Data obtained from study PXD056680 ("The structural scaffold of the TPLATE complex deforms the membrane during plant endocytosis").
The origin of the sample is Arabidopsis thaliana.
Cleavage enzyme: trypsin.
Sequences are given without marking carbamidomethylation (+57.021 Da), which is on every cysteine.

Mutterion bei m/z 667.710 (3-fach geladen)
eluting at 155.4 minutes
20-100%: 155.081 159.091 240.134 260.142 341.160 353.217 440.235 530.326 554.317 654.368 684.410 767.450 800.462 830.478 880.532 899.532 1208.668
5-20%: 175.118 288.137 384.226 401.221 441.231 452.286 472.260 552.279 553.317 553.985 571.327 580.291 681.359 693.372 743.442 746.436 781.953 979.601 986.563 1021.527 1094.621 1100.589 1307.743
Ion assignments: 175.118 [y1]; 530.326 [y4]; 743.442 [y6]; 800.462 [y7]; 899.532 [y8]; 986.563 [y9]; 1100.589 [y10]; 830.478 [b7]; 384.226 [GNVL internal]
Candidate: [Acetyl]-MILAVLFANSVGNVLIER
Estimated confidence: highly likely, 90%
Explained intensity: 29%
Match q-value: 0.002
Stretches of unproven order: M1-F7, N13-V14, L15-E17